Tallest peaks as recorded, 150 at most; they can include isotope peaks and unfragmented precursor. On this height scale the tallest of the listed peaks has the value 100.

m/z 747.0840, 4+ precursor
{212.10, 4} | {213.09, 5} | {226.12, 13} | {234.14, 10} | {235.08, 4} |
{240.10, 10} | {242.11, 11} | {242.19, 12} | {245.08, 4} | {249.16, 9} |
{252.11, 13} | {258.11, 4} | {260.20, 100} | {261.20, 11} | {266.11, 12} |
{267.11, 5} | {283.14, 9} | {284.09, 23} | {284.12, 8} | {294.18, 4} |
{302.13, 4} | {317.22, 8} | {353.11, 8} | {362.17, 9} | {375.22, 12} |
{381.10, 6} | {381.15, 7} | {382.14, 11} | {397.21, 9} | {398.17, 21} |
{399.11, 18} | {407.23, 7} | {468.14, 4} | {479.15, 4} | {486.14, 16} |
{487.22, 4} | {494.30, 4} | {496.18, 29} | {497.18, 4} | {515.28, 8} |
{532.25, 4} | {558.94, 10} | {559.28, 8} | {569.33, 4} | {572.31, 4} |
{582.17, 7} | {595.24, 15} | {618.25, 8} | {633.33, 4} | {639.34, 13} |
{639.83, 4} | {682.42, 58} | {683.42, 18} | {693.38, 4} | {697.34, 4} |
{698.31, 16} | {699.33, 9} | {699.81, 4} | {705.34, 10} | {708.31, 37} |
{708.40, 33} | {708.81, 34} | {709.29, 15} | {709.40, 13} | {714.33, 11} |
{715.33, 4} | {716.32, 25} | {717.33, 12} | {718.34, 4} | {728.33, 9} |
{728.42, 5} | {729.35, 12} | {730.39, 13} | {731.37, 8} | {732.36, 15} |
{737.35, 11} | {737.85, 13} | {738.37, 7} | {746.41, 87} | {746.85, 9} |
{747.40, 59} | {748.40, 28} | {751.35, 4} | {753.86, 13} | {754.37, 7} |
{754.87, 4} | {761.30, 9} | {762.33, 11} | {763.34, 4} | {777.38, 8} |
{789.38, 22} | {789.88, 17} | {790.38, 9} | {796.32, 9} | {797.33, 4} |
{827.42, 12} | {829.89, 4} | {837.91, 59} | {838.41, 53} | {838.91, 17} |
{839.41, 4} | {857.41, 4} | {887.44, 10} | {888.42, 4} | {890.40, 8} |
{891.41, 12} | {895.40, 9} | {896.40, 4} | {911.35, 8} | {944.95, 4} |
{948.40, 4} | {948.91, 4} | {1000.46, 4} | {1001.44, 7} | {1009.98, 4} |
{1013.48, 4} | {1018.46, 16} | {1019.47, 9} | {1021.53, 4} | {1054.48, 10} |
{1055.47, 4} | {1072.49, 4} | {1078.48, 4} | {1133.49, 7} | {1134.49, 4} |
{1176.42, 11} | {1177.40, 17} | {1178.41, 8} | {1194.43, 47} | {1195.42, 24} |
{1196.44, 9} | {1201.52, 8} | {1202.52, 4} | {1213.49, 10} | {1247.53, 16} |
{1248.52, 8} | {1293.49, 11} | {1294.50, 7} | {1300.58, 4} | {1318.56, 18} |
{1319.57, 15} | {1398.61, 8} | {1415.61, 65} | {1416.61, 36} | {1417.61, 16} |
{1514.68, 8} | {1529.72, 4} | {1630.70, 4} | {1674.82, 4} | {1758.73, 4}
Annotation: 260.20 -> y2, 375.22 -> y3, 1021.53 -> y8, 639.34 -> y10++, 753.86 -> y12++, 789.38 -> y13++, 1674.82 -> y14, 837.91 -> y14++, 558.94 -> y14+++, 887.44 -> y15++, 944.95 -> y16++, 895.40 -> y23+++, 242.19 -> y2-H2O, 1000.46 -> y17-H2O++, 284.09 -> b3-H2O, 399.11 -> b4-H2O, 486.14 -> b5-H2O, 1194.43 -> b11-H2O, 1293.49 -> b12-H2O, 1247.53 -> b22-H2O++, 283.14 -> int PAN, 381.15 -> int NHE, 382.14 -> int HED, 398.17 -> int PAND, 496.18 -> int NHED, 261.20 -> y2 M+1, 497.18 -> int NHED M+1, 559.28 -> y14+++ M+1, 754.37 -> y12++ M+1, 754.87 -> y12++ M+2, 789.88 -> y13++ M+1, 790.38 -> y13++ M+2, 838.41 -> y14++ M+1, 838.91 -> y14++ M+2, 839.41 -> y14++ M+3, 1195.42 -> b11-H2O M+1, 1294.50 -> b12-H2O M+1
Peptide call: EGDDSNVNHEDVPANDQQFRDEVDIK, fairly high
Mods: none
Formula: C122H185N37O51
Theoretical neutral mass: 2984.3020 Da
Share of listed intensity explained: 34%
Cleavages seen: 10 of 25
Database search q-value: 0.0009
Protein: MAP-homologous protein 1 (MHP1, P43638)
Position in protein: 1212-1237
Taxon: Saccharomyces cerevisiae
Neutral mass: 2984.307 Da
Order not shown by the fragments: E1-D3, D4-E10, N15-D16, F19-V23, I25-K26

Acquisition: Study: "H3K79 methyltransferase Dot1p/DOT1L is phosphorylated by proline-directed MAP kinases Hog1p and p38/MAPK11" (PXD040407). The sample under study is from Saccharomyces cerevisiae. The study maps sites on the H3K79 methyltransferase Dot1p that are phosphorylated by the MAP kinase Hog1p, using in vitro kinase assays with dead-kinase controls (Hog1p-K52R, Hog1p-D144A) to rule out co-purified kinases. This entry holds one run: Dot1p purified from a yeast hog1 slt2 double-knockout strain. Experimental condition: material: purified Dot1p protein (gel band). Digestion enzyme: trypsin. What were the spectra measured on? Q Exactive HF.